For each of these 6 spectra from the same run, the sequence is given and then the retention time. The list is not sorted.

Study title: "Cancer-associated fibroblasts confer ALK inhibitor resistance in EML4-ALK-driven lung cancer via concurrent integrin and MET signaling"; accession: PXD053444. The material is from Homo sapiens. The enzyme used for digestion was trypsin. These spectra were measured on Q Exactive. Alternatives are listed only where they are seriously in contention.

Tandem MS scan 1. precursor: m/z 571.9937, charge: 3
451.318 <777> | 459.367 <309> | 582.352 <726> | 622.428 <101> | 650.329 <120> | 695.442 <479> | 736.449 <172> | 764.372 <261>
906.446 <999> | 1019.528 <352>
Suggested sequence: (+304.21)-ETDNAAIIMK(+304.21)
Conf.: very high, 99%
Competing matches: none
Interpreted peaks:
* 451.318 = y1
* 650.329 = b3
* 695.442 = y3
* 764.372 = b4
* 906.446 = b6
* 1019.528 = b7
tR = 51.2 min

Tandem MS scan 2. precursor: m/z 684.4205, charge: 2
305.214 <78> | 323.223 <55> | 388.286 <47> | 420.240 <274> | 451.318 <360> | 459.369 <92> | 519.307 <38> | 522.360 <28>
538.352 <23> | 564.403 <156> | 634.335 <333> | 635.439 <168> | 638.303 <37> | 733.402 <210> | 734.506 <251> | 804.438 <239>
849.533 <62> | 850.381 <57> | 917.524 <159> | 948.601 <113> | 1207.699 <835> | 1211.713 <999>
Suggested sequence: (+304.21)-DVDVALK(+304.21)
Conf.: very high, 99%
Competing matches: none
Interpreted peaks:
* 305.214 = tag ion
* 420.240 = b1
* 451.318 = y1
* 519.307 = b2
* 564.403 = y2
* 634.335 = b3
* 635.439 = y3
* 733.402 = b4
* 734.506 = y4
* 804.438 = b5
* 849.533 = y5
* 917.524 = b6
* 948.601 = y6
tR = 50.0 min

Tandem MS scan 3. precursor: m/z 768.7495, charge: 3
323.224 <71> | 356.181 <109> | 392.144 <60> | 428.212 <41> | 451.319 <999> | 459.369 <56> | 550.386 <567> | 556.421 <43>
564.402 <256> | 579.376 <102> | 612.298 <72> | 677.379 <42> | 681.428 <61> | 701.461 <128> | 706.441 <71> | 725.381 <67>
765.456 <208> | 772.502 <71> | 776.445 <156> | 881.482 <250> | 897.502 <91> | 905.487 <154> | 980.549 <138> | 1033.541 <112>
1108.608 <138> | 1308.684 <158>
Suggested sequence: (+42.01)-AELQQLRVQEAVESMVK(+304.21)
Conf.: high, 90%
Competing matches: none
Interpreted peaks:
* 356.181 = b3
* 428.212 = internal VQEA
* 451.319 = y1
* 550.386 = y2
* 612.298 = b5
* 681.428 = y3
* 725.381 = b6
* 881.482 = b7
* 897.502 = y5
* 980.549 = b8
* 1108.608 = b9
* 1308.684 = b11
Looks chimeric with: (+304.21)-VSEGVEQFEDIWQK(+304.21), 3+, precursor 768.08. Ions: y2 579.376, b4 677.379, y3 765.456, b5 776.445, b6 905.487, b7 1033.541
tR = 73.1 min

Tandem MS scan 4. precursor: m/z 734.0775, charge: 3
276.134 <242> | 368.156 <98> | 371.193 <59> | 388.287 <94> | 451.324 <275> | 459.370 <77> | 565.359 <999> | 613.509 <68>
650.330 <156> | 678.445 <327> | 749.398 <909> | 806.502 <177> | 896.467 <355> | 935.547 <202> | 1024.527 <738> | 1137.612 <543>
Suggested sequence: (+304.21)-SEEVFQLQEQINK(+304.21)
Conf.: very high, 99%
Competing matches: none
Interpreted peaks:
* 276.134 = internal FQ
* 371.193 = internal LQE
* 451.324 = y1
* 565.359 = y2
* 650.330 = b3
* 678.445 = y3
* 749.398 = b4
* 806.502 = y4
* 896.467 = b5
* 935.547 = y5
* 1024.527 = b6
* 1137.612 = b7
tR = 60.3 min

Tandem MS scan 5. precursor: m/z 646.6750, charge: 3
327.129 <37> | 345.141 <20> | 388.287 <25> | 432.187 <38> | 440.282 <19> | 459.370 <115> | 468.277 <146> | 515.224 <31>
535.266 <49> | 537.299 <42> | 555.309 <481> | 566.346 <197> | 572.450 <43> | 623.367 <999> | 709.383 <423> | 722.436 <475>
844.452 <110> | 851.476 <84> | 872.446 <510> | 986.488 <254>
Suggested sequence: (+304.21)-YSPGYNTEVGDK(+304.21)
Conf.: very high, 99%
Competing matches: none
Interpreted peaks:
* 327.129 = internal NTE-H2O
* 345.141 = internal NTE
* 432.187 = internal PGYN
* 440.282 = a1
* 468.277 = b1
* 537.299 = b2-H2O
* 555.309 = b2
* 566.346 = y2
* 623.367 = y3
* 709.383 = b4
* 722.436 = y4
* 844.452 = a5
* 851.476 = y5
* 872.446 = b5
* 986.488 = b6
tR = 45.3 min

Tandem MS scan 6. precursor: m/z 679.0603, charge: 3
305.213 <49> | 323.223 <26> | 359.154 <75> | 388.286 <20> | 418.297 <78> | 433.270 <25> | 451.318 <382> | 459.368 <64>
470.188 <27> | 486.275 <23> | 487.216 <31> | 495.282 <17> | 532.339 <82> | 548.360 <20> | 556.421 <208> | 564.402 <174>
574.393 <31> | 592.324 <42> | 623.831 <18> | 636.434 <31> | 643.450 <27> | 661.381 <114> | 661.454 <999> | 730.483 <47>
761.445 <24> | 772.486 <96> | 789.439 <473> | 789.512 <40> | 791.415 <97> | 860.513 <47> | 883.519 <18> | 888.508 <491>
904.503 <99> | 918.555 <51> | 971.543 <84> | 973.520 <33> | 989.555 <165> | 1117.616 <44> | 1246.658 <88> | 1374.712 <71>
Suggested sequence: (+304.21)-LNEQVTQEQPLK(+304.21)
Conf.: very high, 99%
Competing matches: none
Interpreted peaks:
* 305.213 = tag ion
* 359.154 = internal TQE
* 418.297 = b1
* 451.318 = y1
* 487.216 = internal TQEQ
* 532.339 = b2
* 564.402 = y2
* 661.381 = b3
* 661.454 = y3
* 761.445 = a4
* 772.486 = y4-NH3
* 789.439 = b4
* 789.512 = y4
* 860.513 = a5
* 888.508 = b5
* 918.555 = y5
* 971.543 = b6-H2O
* 989.555 = b6
* 1117.616 = b7
* 1246.658 = b8
* 1374.712 = b9
tR = 49.7 min